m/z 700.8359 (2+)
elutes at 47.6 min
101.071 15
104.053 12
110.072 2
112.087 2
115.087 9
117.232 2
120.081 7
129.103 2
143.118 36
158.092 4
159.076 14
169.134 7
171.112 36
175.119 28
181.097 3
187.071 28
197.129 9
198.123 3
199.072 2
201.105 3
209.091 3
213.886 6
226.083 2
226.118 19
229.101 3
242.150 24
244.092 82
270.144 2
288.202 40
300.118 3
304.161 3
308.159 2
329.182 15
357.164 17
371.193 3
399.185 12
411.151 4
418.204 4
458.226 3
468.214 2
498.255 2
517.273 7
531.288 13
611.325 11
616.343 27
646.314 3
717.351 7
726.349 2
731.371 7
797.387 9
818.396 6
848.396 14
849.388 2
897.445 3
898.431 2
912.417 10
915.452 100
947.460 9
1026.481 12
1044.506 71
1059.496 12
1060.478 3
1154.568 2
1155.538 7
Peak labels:
101.07 imm. Q
104.05 imm. M
112.09 imm. R-17
158.09 y1-17
175.12 y1
201.11 a2
229.10 b2
288.20 y2
531.29 y4
646.31 y5
717.35 y6
848.40 y7
947.46 y8
1044.51 y9
1154.57 y10-18
1155.54 y10-17
Ranking: {"MPQPVMADQDLR": "99%"}
PTMs: none
Theoretical neutral mass: 1399.6588 Da
Intensity explained: 29%
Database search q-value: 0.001
Protein: histidine kinase (HYPDE_30313, N0B651)
Position in protein: 617-628
Measured neutral mass: 1399.657 Da

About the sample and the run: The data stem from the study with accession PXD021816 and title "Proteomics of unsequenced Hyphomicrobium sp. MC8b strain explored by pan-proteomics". The sample was taken from Hyphomicrobium sp. MC8b. Sample conditions: strain: MC8b; material: cells; medium: mineral minimal medium; time: exponential phase; genome: PRJEB40967. Peptides were generated by digestion with trypsin. Instrument used: Q Exactive HF.